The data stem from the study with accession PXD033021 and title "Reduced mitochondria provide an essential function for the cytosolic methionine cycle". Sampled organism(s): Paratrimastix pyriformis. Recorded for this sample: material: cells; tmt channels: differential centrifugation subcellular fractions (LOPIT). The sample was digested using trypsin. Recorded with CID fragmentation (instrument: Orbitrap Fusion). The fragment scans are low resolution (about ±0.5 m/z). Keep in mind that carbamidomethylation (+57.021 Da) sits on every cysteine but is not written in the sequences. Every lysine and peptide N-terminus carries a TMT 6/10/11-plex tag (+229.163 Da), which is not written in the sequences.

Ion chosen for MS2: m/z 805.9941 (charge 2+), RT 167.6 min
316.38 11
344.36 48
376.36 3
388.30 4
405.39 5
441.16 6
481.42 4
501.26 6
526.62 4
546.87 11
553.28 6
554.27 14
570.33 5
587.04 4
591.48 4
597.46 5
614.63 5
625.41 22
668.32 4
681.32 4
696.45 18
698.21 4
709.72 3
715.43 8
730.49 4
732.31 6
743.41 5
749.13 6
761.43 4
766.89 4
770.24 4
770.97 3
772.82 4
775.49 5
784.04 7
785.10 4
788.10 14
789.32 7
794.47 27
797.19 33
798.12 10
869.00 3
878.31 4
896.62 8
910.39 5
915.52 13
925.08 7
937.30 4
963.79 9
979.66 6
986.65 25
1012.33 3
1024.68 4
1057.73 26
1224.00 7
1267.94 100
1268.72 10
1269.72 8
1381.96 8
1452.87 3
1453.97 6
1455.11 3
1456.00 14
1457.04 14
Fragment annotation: 316.38 (a1), 344.36 (b1), 388.30 (y4), 441.16 (b2), 501.26 (y5), 554.27 (b3), 614.63 (y6), 625.41 (b4), 668.32 (a5), 696.45 (b5), 715.43 (y7), 797.19 (parent-H2O++), 896.62 (b7), 915.52 (y9), 979.66 (b8-H2O), 986.65 (y10), 1057.73 (y11), 1267.94 (y13)
Rank 1: NPLAALSTILGVGR - 0.99
Elemental formula: C69[13C]4H128N19[15N]O20
Calculated mass: 1609.9718 Da
Mass error: +1.1 ppm
Cleavages seen: 9 of 13
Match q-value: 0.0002
Protein match: polynucleotide adenylyltransferase (PAPYR_7757, A0ABQ8UFN2)
Location: 485-498
Protein's organism: Paratrimastix pyriformis
Measured neutral mass: 1609.974 Da